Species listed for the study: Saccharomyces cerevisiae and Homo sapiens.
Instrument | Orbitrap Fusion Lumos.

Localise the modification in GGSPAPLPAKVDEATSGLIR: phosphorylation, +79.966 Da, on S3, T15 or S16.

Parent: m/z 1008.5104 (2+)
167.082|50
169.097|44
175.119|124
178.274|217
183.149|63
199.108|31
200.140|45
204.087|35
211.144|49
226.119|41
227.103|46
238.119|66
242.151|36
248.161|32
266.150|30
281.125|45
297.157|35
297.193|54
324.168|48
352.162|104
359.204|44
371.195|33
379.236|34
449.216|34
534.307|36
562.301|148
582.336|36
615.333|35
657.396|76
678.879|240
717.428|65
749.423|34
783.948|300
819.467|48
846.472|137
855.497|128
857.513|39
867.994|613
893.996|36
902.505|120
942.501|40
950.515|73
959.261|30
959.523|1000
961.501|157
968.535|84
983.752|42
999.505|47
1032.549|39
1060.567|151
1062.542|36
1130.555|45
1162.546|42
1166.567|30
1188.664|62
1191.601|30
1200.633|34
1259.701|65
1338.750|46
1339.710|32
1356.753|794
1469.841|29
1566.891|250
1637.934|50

The modification lies on S3, hence GGS[Phospho]PAPLPAKVDEATSGLIR. A modification at S3 accounts for y15(2+) at 783.948, y17(2+) at 867.994 and y13 at 1356.753, whereas one at T15 does not. There is a fit between y15(2+) at 783.948, y17(2+) at 867.994 and y13 at 1356.753 and S3, and none between y15(2+) at 783.948, y17(2+) at 867.994 and y13 at 1356.753 and S16.

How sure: almost certain
Assigned peaks: 169.10: internal-PA, 175.12: y1, 183.15: internal-PL-CO, 200.14: internal-AK, 211.14: internal-PL, 266.15: internal-PAP, 281.13: b4-H3PO4, 297.19: internal-PAK, 352.16: b5-H3PO4, 379.24: internal-PAPL, 449.22: b6-H3PO4, 562.30: b7-H3PO4, 678.88: y13(2+), 717.43: y7, 783.95: y15(2+), 819.47: y16(2+), 846.47: y8, 867.99: y17(2+), 902.51: y18-H3PO4(2+), 959.52: parent-H3PO4(2+), 961.50: y9, 999.51: parent-H2O(2+), 1060.57: y10, 1188.66: y11, 1259.70: y12, 1338.75: y13-H2O, 1356.75: y13, 1469.84: y14, 1566.89: y15, 1637.93: y16